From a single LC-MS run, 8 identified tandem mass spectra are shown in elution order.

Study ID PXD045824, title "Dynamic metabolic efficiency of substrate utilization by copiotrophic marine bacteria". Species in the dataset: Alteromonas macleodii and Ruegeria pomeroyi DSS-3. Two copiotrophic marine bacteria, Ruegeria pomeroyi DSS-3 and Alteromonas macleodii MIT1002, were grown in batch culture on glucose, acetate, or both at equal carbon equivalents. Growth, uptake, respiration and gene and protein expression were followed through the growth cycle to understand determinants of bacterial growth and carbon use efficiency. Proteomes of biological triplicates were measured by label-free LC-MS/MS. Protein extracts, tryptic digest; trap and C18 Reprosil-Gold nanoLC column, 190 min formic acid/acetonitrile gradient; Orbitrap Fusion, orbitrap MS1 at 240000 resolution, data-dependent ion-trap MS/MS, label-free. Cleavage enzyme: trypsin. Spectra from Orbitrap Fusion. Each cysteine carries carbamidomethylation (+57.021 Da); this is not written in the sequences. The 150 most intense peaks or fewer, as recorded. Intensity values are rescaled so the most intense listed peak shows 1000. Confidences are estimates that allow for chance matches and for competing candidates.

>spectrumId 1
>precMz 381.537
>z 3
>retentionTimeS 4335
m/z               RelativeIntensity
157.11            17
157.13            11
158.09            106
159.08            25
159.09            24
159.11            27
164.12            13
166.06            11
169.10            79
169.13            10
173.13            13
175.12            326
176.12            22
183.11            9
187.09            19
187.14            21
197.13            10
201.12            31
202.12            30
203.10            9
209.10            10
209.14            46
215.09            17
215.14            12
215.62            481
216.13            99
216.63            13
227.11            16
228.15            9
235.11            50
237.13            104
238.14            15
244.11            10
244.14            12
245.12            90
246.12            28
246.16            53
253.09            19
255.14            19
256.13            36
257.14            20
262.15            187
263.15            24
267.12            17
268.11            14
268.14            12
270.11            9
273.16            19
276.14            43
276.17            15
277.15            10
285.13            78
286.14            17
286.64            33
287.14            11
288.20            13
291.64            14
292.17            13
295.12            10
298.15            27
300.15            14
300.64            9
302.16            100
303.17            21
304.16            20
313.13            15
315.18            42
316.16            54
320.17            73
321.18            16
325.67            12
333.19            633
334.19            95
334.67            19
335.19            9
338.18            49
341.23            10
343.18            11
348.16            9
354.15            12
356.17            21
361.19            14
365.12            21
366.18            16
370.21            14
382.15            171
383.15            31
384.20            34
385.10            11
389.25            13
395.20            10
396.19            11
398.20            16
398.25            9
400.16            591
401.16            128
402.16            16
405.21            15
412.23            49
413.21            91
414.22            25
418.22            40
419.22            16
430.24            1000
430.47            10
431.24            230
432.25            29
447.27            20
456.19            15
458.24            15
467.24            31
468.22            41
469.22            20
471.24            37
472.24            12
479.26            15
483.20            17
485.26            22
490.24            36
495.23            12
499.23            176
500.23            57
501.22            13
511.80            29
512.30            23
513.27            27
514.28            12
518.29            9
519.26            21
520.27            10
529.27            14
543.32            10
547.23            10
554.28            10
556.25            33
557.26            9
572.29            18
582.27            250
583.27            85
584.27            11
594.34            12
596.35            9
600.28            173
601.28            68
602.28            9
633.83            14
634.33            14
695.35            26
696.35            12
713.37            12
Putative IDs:
* DFHVTLPASR (confidence 99%)
Calculated mass: 1141.5880 Da
Assignments:
y4	430.24
y3	333.19
b3	400.16
y4^2	215.62
y1	175.12
b5-18	582.27
y4 iso1	431.24
y2	262.15
b4	499.23
b5	600.28
b3 iso1	401.16
y1-17	158.09
internal-HV	237.13
y4^2 iso1	216.13
y3 iso1	334.19
y4-17	413.21
y2-17	245.12
b5-18 iso1	583.27
internal-PA	169.10
internal-FH	285.13
internal-HVT-18	320.17
b5 iso1	601.28
b4 iso1	500.23
y3-17	316.16
a2	235.11
internal-HVT	338.18
internal-HV-28	209.14
y3-18	315.18
a4	471.24
internal-PAS	256.13
internal-FHV	384.20
internal-VT	201.12
y4 iso2	432.25
y2-17 iso1	246.12
b6-18	695.35
y4-17 iso1	414.22
internal-AS	159.08
y2 iso1	263.15
y1 iso1	176.12
internal-TL-28	187.14
internal-FH-28	257.14
a5	572.29
internal-FH iso1	286.14
y1-18	157.11
internal-HVT-18 iso1	321.18
b3 iso2	402.16
internal-HV iso1	238.14
b5-18^2	291.64
internal-VT-28	173.13
y4^2 iso2	216.63
b6	713.37
b6-18 iso1	696.35
y2-18	244.14
internal-TL	215.14
a4 iso1	472.24
b5-18 iso2	584.27
internal-TL-18	197.13
y5	543.32
b5 iso2	602.28
b5^2	300.64
internal-VT-18	183.11
y3 iso2	335.19

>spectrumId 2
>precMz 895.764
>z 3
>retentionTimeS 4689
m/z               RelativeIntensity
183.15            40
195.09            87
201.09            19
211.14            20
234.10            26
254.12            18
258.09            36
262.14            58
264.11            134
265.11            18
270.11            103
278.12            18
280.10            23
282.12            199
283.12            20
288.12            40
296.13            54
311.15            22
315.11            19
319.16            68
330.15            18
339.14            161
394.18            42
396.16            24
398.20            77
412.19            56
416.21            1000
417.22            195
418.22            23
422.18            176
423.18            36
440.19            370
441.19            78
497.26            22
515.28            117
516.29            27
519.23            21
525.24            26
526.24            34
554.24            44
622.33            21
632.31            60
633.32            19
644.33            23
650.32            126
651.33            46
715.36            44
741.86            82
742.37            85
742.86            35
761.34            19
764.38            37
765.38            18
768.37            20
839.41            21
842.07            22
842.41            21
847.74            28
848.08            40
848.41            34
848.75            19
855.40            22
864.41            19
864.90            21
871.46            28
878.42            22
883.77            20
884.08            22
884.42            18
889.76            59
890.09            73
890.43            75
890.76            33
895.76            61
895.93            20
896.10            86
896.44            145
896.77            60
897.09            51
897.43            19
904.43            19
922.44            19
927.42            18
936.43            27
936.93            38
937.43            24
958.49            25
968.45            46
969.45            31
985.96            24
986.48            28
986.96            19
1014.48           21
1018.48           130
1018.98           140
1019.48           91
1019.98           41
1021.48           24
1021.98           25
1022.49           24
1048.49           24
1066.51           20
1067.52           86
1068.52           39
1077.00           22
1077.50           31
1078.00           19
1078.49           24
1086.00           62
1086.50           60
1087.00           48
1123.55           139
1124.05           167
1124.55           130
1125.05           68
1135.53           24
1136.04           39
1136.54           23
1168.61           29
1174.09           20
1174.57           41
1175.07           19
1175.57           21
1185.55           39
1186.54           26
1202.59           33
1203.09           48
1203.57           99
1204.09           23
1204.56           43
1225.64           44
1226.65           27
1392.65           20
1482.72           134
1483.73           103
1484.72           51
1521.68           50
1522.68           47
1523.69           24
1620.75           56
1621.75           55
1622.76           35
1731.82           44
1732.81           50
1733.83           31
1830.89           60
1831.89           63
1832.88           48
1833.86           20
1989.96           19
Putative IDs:
* SGHGTPIPMTSHPCGPLSGVAEVPGDK (confidence 99%)
Calculated mass: 2684.2687 Da
Assignments:
y4	416.21
b5	440.19
b3	282.12
y4 iso1	417.22
b5-18	422.18
y22^2 iso1	1124.05
b4	339.14
prec^3 iso2	896.44
y20^2 iso1	1018.98
y22^2	1123.55
b3-18	264.11
y15	1482.72
y20^2	1018.48
y22^2 iso2	1124.55
b7	650.32
y5	515.28
y15 iso1	1483.73
internal-PGD	270.11
b12	1203.57
y20^2 iso2	1019.48
internal-GH	195.09
prec^3 iso1	896.10
y15^2 iso1	742.37
y15^2	741.86
b5 iso1	441.19
y4-18	398.20
prec-18^3 iso2	890.43
prec-18^3 iso1	890.09
y3	319.16
y22^2 iso3	1125.05
b22^2	1086.00
prec^3	895.76
prec^3 iso3	896.77
b22^2 iso1	1086.50
b7-18	632.31
prec-18^3	889.76
y2	262.14
a5	412.19
internal-HGT	296.13
y15 iso2	1484.72
y24^2 iso1	1203.09
b22^2 iso2	1087.00
b7 iso1	651.33
y7	715.36
internal-PMTSH	554.24
y13	1225.64
y20^2 iso3	1019.98
internal-PI-28	183.15
y25^3 iso1	848.08
b23^2 iso1	1136.04
b12-18	1185.55
b19^2 iso1	936.93
internal-PC	258.09
b5-18 iso1	423.18
y15^2 iso2	742.86
y25^3 iso2	848.41
y24^2	1202.59
prec-18^3 iso3	890.76
b22-18^2 iso1	1077.50
y12	1168.61
y25^3	847.74
y9	871.46
b19^2	936.43
y5 iso1	516.29
y13 iso1	1226.65
b21^2 iso1	1021.98
y10	958.49
b11-18	1048.49
b21^2	1021.48
b21^2 iso2	1022.49
b19^2 iso2	937.43
b22-18^2 iso3	1078.49
b20^2	985.96
b23^2	1135.53
y6	644.33
y4 iso2	418.22
b23^2 iso2	1136.54
y5-18	497.26
b17-18^2	855.40
b9	878.42
a4	311.15
b22-18^2	1077.00
a7	622.33
b6-18	519.23
b3 iso1	283.12
internal-PI	211.14
b11	1066.51
y25^3 iso3	848.75
b22-18^2 iso2	1078.00
b17^2	864.41
internal-PCG	315.11
y18^2	904.43
internal-AE	201.09
b7-18 iso1	633.32
b19-18^2	927.42
a3	254.12
internal-PMT	330.15
internal-HGT-18	278.12
b3-18 iso1	265.11

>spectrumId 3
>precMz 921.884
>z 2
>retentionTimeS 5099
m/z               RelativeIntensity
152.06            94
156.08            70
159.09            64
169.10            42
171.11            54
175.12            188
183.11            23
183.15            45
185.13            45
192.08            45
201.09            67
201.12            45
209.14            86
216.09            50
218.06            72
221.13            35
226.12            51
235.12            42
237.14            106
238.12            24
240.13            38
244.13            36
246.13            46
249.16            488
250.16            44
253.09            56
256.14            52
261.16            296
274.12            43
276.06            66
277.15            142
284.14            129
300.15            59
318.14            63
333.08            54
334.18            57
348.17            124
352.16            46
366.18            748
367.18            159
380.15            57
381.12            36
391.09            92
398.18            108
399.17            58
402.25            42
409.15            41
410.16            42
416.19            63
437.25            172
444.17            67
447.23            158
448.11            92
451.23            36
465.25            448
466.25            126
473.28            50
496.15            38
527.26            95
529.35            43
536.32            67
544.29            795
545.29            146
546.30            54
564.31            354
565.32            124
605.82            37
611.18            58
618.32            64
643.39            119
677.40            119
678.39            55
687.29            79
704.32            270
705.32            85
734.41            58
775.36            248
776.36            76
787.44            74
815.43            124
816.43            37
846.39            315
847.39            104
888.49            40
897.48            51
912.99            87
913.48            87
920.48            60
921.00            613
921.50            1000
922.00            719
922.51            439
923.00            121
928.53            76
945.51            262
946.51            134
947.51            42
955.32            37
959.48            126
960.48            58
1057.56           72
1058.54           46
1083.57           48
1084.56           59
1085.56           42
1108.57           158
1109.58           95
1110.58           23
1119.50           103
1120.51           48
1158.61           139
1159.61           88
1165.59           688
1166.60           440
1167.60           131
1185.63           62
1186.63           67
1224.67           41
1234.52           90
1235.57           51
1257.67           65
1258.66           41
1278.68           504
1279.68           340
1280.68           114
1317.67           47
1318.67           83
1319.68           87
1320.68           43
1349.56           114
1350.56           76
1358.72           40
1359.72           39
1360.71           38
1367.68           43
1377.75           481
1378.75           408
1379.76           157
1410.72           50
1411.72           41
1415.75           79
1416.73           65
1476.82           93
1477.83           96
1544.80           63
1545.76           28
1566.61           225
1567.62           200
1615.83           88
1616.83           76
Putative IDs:
* IYGCDDCLAACPWNK (confidence 99%)
Calculated mass: 1841.7535 Da
Assignments:
y4	544.29
a2	249.16
y7	846.39
y2	261.16
y5	704.32
y6	775.36
y13	1566.61
y13 iso1	1567.62
y3	447.23
y4 iso1	545.29
b2	277.15
y8	959.48
y11	1349.56
internal-PWN	398.18
y7 iso1	847.39
y9	1119.50
y4-17	527.26
internal-GCDD	448.11
internal-CDD	391.09
y10	1234.52
y5 iso1	705.32
y5-17	687.29
y11 iso1	1350.56
y6 iso1	776.36
internal-CPW	444.17
imm(W)	159.09
internal-CLAA	416.19
y8 iso1	960.48
b3	334.18
internal-GCD	333.08
y9 iso1	1120.51
a2 iso1	250.16
internal-YGCD	496.15
y2-17	244.13
internal-YGC	381.12
Probably mixed in: LDHVVLGYGTGGTVAGLGR, charge 2, m/z 921.50; its peaks: y1 175.12, b3 366.18, y4 402.25, b4 465.25, y5 473.28, b5 564.31, b6 677.40, b7 734.41, y9 787.44, y10 888.49, b8 897.48, y11 945.51, y12 1108.57, y13 1165.59, y14 1278.68, y15 1377.75, y16 1476.82

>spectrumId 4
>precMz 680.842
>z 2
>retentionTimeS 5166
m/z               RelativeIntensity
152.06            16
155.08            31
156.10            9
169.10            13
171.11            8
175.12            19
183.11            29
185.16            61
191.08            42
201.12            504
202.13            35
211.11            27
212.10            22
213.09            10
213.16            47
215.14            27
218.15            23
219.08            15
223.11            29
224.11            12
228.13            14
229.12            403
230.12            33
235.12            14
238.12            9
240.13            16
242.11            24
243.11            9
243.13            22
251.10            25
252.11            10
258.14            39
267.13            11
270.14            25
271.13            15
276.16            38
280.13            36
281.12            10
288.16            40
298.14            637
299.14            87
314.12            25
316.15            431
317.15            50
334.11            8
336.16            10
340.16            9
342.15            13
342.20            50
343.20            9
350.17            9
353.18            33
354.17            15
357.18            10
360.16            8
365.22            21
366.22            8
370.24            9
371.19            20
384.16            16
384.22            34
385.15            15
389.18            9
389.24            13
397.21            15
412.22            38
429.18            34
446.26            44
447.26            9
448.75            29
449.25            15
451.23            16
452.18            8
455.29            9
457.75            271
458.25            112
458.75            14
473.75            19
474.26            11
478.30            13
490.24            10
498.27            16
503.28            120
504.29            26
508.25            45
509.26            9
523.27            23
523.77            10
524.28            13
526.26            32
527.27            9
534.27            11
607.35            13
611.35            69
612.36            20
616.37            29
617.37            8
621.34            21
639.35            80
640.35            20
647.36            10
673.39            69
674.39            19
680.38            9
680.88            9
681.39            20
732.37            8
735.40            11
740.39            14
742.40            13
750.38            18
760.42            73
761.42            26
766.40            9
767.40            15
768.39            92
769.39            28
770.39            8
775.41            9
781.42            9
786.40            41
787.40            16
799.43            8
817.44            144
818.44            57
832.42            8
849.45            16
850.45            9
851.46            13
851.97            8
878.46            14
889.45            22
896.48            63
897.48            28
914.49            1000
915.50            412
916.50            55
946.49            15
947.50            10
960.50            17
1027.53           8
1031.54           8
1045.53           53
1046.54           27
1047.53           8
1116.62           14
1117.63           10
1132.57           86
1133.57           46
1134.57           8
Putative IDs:
* DLSMPGSGLGGIEK (confidence 99%)
Calculated mass: 1359.6704 Da
Assignments:
y10	914.49
b3-18	298.14
a2	201.12
b3	316.15
y10 iso1	915.50
b2	229.12
y10^2	457.75
y9	817.44
y5	503.28
y10^2 iso1	458.25
b3-18 iso1	299.14
y12	1132.57
y8	760.42
y7	673.39
y10-18	896.48
y9 iso1	818.44
y10 iso2	916.50
y11	1045.53
b3 iso1	317.15
y12 iso1	1133.57
y4	446.26
internal-SM-28	191.08
a3	288.16
y2-18	258.14
internal-PGSGL	412.22
y2	276.16
a2 iso1	202.13
b4-18	429.18
b2 iso1	230.12
internal-PG	155.08
y6	616.37
y10-18^2	448.75
y10-18 iso1	897.48
y11 iso1	1046.54
internal-IE-28	215.14
b2-18	211.11
y8 iso1	761.42
y5 iso1	504.29
internal-PGS	242.11
y11^2	523.27
internal-IE	243.13
y7 iso1	674.39
internal-SM	219.08
y10-18^2 iso1	449.25
y10^2 iso2	458.75
internal-GLG	228.13
y3	389.24
y8-18	742.40
y11^2 iso1	523.77
y4 iso1	447.26
y9-18	799.43
internal-GL	171.11
y11-18	1027.53
y12 iso2	1134.57
y6 iso1	617.37
Probably mixed in: LVEIMAGKKPHTPALDAPNQELFAK, charge 4, m/z 680.37; its peaks: b2 213.16, y2 218.15, b3 342.20, y3 365.22, b4 455.29, y4 478.30, y5 607.35, y6 735.40, y7 849.45, y8 946.49

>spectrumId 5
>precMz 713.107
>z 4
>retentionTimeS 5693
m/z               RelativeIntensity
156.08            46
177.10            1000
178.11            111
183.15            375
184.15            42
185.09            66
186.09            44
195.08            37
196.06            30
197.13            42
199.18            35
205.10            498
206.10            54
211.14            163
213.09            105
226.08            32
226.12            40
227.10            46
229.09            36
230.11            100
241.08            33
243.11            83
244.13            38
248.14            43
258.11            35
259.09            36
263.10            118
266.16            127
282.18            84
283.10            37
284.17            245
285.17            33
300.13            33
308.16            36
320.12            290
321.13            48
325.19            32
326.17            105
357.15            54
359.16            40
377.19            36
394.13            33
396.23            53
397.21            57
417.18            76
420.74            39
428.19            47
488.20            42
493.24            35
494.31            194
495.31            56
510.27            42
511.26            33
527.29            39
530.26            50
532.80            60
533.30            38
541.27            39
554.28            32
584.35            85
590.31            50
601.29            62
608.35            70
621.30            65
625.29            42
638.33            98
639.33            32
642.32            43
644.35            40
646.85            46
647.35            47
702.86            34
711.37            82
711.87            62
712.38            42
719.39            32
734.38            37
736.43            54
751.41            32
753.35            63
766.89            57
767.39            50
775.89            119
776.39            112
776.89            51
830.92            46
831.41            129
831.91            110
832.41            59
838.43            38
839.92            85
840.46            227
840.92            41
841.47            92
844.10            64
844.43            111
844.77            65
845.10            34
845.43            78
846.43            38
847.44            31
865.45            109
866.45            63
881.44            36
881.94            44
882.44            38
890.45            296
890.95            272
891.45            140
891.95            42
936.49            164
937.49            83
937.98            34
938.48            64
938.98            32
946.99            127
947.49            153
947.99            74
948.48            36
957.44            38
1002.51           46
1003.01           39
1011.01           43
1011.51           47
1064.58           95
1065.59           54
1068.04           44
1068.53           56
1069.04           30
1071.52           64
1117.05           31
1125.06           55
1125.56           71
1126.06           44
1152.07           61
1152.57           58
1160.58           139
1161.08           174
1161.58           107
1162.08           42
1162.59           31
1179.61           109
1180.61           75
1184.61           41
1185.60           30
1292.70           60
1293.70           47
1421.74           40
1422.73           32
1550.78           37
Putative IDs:
* GFDPIANNQLTQEEIDKAEQNPLHK (confidence 99%)
Calculated mass: 2848.3991 Da
Assignments:
a2	177.10
b2	205.10
internal-PI-28	183.15
y15^2	890.45
b3	320.12
y15^2 iso1	890.95
y2	284.17
y4	494.31
y20^2 iso1	1161.08
y8	936.49
internal-PI	211.14
y16^2 iso1	947.49
y15^2 iso2	891.45
y20^2	1160.58
y14-17^2	831.41
y2-18	266.16
y16^2	946.99
y13^2	775.89
internal-FD	263.10
y13^2 iso1	776.39
y22^3 iso1	844.43
a2 iso1	178.11
y14-17^2 iso1	831.91
y10	1179.61
y7	865.45
y20^2 iso2	1161.58
internal-DP	213.09
internal-DPI	326.17
internal-TQ	230.11
internal-PIANNQ	638.33
y9	1064.58
y14^2	839.92
internal-PIA	282.18
internal-NQ	243.11
y8 iso1	937.49
y12^2	711.37
b4	417.18
y10 iso1	1180.61
y16^2 iso2	947.99
y19^2 iso1	1125.56
y5	608.35
internal-DP-28	185.09
y22^3 iso2	844.77
y22^3	844.10
y16-17^2	938.48
y7 iso1	866.45
b6	601.29
y12^2 iso1	711.87
y20-17^2	1152.07
y11	1292.70
y9^2	532.80
y14-17^2 iso2	832.41
y20-17^2 iso1	1152.57
internal-DPIA	397.21
y13-18^2	766.89
y4 iso1	495.31
y18^2 iso1	1068.53
y19^2	1125.06
internal-NNQ	357.15
y9 iso1	1065.59
b2 iso1	206.10
internal-PIAN	396.23
y13^2 iso2	776.89
y10^2	590.31
y13-18^2 iso1	767.39
b5	530.26
b3 iso1	321.13
internal-ANNQ	428.19
y11 iso1	1293.70
y11^2 iso1	647.35
y17^2 iso1	1011.51
y14-18^2	830.92
y11^2	646.85
y17-17^2	1002.51
y18^2	1068.04
y15-17^2	881.94
y19^2 iso2	1126.06
internal-AN	186.09
y17^2	1011.01
y12^2 iso2	712.38
internal-PIANN	510.27
y15^2 iso3	891.95
internal-PI-28 iso1	184.15
internal-TQEE	488.20
y20^2 iso3	1162.08
internal-TQE	359.16
y12	1421.74
y17-17^2 iso1	1003.01
internal-DK	244.13
y9^2 iso1	533.30
y15-17^2 iso1	882.44
b9	957.44
y13	1550.78
internal-NN	229.09
y15-18^2	881.44
internal-EE	259.09
internal-QE	258.11
y22^3 iso3	845.10
y16-18^2	937.98
y12-17^2	702.86
y2 iso1	285.17
internal-ANN	300.13
internal-EE-18	241.08
y12 iso1	1422.73
internal-NPL	325.19
internal-PIANNQ iso1	639.33
y16-17^2 iso1	938.98
y18^2 iso2	1069.04

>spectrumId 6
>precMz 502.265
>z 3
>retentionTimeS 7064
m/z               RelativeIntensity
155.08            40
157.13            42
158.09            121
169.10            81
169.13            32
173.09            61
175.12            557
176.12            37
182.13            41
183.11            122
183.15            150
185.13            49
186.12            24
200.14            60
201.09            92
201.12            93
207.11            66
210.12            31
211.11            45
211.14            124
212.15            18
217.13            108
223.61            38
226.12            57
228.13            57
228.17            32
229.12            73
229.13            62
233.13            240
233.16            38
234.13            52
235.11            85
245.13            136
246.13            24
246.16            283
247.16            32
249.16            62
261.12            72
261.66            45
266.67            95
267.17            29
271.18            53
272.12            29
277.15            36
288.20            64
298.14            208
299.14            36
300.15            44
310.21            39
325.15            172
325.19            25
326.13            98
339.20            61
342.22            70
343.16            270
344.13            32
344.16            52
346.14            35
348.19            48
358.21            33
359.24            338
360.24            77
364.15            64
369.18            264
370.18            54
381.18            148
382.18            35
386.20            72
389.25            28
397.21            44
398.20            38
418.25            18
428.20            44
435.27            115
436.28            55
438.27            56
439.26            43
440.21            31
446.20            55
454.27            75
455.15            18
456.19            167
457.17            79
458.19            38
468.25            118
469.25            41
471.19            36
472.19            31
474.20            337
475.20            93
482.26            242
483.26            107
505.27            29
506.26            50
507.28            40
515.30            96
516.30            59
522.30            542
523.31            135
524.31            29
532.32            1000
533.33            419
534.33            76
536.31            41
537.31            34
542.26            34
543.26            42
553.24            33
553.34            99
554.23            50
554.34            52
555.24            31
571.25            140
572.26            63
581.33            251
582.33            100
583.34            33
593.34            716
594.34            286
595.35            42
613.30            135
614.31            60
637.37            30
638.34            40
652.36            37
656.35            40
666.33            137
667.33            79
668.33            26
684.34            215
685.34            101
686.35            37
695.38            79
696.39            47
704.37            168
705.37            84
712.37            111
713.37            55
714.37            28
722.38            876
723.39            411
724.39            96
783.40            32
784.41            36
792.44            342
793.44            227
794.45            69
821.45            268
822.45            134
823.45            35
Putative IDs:
* QVDMPLVEAYLAR (confidence 99%)
Calculated mass: 1503.7755 Da
Assignments:
y6	722.38
y5	593.34
y1	175.12
y4	522.30
y6 iso1	723.39
y3	359.24
b4	474.20
y5 iso1	594.34
y2	246.16
b3	343.16
y7	821.45
b6	684.34
b3-18	325.15
y6-18	704.37
b4-18	456.19
internal-PL-28	183.15
b5	571.25
b6-18	666.33
y4 iso1	523.31
y7 iso1	822.45
internal-PL	211.14
y1-17	158.09
b6 iso1	685.34
b3-17	326.13
y6 iso2	724.39
b4 iso1	475.20
internal-VE-28	201.12
internal-EA	201.09
internal-AY	235.11
y6-18 iso1	705.37
b4-17	457.17
b6-18 iso1	667.33
y3 iso1	360.24
internal-VE	229.12
internal-AY-28	207.11
internal-EAY	364.15
b5 iso1	572.26
internal-YL-28	249.16
y2-17	229.13
internal-EA-28	173.09
a2	200.14
b2	228.13
a4	446.20
b3 iso1	344.16
b5-17	554.23
internal-LA	185.13
internal-AYL	348.19
b2-17	211.11
y4^2	261.66
internal-VEA	300.15
y5 iso2	595.35
a5	543.26
internal-LA-28	157.13
a6	656.35
internal-PLV	310.21
y1 iso1	176.12
internal-YL	277.15
internal-VDM	346.14
y7 iso2	823.45
b5-18	553.24
b7	783.40
y2 iso1	247.16
internal-DMP	344.13
b5-17 iso1	555.24
b2-18	210.12
y4 iso2	524.31
y4-17	505.27
b6-18 iso2	668.33
internal-PL iso1	212.15

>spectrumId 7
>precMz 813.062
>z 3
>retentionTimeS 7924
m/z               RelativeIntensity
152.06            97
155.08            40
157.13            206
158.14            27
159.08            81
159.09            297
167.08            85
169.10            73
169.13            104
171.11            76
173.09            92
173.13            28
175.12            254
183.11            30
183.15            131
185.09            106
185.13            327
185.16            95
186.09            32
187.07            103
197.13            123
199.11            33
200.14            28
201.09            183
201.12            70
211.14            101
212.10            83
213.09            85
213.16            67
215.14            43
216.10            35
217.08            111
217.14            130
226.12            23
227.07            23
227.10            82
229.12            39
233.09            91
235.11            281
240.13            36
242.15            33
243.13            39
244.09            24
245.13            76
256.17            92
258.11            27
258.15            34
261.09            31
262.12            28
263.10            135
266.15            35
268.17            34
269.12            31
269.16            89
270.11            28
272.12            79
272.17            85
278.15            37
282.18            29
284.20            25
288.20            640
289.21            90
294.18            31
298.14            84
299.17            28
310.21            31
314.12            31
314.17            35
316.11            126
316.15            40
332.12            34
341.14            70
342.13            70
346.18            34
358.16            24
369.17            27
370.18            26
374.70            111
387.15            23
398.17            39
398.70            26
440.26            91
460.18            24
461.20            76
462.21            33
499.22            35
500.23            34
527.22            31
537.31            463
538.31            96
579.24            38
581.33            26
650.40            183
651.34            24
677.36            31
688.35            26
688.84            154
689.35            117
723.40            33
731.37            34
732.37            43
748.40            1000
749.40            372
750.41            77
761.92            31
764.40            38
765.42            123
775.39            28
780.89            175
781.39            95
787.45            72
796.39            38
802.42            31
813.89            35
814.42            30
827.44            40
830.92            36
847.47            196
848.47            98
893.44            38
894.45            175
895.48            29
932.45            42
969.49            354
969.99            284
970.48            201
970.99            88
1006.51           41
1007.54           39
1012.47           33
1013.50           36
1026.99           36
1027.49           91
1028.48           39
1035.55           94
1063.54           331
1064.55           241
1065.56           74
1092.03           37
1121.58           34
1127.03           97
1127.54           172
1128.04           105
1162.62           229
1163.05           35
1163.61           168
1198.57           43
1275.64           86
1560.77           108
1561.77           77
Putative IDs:
* DFSQTGPNEWLVSEVPFTDIR (confidence 90%)
Calculated mass: 2436.1598 Da
Assignments:
y6	748.40
y2	288.20
y6 iso1	749.40
y9	1063.54
imm(W)	159.09
a2	235.11
y1	175.12
y9 iso1	1064.55
y7	847.47
b2	263.10
y6^2	374.70
y2 iso1	289.21
internal-VSE-18	298.14
y6 iso2	750.41
internal-PFTD	461.20
y9 iso2	1065.56
internal-PNE	341.14
internal-VSE	316.15
internal-GPNE	398.17
b5	579.24
y6-17	731.37
internal-PFT	346.18
b3-18	332.12
internal-PFTD iso1	462.21
internal-GPN	269.12
b4-18	460.18
y5	651.34

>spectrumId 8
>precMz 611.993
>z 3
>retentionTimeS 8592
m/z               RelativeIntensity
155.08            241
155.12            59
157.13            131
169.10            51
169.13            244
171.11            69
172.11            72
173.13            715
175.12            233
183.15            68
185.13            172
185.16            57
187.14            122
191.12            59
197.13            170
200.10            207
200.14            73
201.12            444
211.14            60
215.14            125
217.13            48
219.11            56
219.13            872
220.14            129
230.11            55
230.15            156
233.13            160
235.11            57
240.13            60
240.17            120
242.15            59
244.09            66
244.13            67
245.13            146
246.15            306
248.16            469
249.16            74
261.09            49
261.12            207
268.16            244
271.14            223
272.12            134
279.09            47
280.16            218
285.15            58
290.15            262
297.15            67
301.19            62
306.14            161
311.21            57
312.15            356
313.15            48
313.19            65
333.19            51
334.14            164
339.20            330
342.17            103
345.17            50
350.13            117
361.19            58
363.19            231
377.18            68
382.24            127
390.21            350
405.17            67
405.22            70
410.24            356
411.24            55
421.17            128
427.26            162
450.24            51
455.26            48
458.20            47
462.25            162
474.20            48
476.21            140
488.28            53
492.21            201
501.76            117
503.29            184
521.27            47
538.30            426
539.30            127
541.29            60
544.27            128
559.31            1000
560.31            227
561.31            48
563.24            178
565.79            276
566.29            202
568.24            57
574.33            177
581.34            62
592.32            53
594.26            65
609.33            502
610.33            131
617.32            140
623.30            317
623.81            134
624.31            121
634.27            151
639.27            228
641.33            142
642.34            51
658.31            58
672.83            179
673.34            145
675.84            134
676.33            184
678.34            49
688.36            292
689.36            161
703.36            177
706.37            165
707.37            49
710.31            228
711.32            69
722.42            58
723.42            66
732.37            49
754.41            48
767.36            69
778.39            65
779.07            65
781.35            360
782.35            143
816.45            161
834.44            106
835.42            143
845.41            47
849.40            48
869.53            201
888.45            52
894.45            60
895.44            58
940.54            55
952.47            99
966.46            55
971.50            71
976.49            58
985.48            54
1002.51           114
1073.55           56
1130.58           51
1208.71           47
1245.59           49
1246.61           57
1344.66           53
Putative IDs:
* AAFADYAALPGLAAQALSI (confidence 90%)
Calculated mass: 1832.9672 Da
Assignments:
y2	219.13
y2-18	201.12
b8	781.35
b3	290.15
b7	710.31
b6	639.27
b8 iso1	782.35
b5	476.21
y2 iso1	220.14
b7 iso1	711.32
b4	361.19
y10	940.54
a4	333.19
b5-18	458.20
Probably mixed in: AKTQDFTAIMKDMMGAFPVDTK, charge 4, m/z 612.30; its peaks: b2 200.14, y2 248.16, b3 301.19, y3 363.19, y4 462.25, b5 544.27, y5 559.31, y6 706.37